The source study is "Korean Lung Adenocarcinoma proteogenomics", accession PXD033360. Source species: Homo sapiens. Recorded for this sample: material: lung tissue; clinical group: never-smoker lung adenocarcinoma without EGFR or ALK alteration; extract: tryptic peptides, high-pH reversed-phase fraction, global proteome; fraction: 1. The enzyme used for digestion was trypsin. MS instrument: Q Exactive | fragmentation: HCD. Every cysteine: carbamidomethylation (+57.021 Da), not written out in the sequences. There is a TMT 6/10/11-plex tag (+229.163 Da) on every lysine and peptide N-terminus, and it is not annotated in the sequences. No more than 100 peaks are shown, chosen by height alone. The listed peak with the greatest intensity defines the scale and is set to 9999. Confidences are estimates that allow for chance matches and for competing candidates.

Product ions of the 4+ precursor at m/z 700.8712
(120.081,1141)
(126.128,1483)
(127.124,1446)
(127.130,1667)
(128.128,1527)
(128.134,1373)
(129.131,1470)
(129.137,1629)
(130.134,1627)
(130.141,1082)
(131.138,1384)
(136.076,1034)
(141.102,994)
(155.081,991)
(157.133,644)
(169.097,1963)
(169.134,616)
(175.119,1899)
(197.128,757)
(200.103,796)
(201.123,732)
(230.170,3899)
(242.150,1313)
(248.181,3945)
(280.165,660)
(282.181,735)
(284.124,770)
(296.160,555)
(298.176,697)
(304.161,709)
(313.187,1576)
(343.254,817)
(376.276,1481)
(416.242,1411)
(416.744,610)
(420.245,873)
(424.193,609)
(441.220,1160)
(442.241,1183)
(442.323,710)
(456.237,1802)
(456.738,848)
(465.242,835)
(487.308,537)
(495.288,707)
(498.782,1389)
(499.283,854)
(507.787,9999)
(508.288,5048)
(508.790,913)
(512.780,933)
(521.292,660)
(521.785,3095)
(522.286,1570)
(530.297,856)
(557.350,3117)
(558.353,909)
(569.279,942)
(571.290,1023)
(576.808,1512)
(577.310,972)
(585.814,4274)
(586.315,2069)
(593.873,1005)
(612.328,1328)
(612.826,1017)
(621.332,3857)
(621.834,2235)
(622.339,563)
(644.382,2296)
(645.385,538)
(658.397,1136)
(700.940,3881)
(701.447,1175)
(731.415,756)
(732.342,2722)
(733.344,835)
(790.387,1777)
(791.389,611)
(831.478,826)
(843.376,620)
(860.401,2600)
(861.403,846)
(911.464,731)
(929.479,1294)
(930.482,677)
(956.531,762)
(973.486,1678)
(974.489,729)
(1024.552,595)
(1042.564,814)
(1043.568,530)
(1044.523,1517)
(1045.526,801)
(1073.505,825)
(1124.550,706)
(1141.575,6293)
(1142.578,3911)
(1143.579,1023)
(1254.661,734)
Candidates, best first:
#1 LVDSSM[+15.9949]DIQAIQLPALQYQHER [0.99]
Formula: C119[13C]4H199N32[15N]O39S
Monoisotopic mass: 2799.4428 Da
Matched intensity: 44%
Backbone bonds with an ion: 15 of 21
Protein's organism: Homo sapiens
Measured neutral mass: 2799.456 Da
Residues whose order the peaks leave open: M6-Q12
Assigned peaks: 126.128 reporter ion | 127.124 reporter ion | 127.130 reporter ion | 128.128 reporter ion | 128.134 reporter ion | 129.131 reporter ion | 129.137 reporter ion | 130.134 reporter ion | 130.141 reporter ion | 131.138 reporter ion | 136.076 immonium Y | 175.119 y1 | 230.170 cleaved tag | 282.181 LPA internal | 304.161 y2 | 313.187 IQA internal | 343.254 b1 | 424.193 y3-NH3 | 441.220 y3 | 442.323 b2 | 557.350 b3 | 558.353 b3 M+1 | 569.279 y4 | 571.290 y9^2 | 644.382 b4 | 645.385 b4 M+1 | 731.415 b5 | 732.342 y5 | 733.344 y5 M+1 | 843.376 y6-NH3 | 860.401 y6 | 861.403 y6 M+1 | 929.479 b7-CH4SO | 930.482 b7-CH4SO M+1 | 973.486 y7 | 974.489 y7 M+1 | 1042.564 b8-CH4SO | 1043.568 b8-CH4SO M+1 | 1044.523 y8 | 1045.526 y8 M+1 | 1124.550 y9-NH3 | 1141.575 y9 | 1142.578 y9 M+1 | 1143.579 y9 M+2 | 1254.661 y10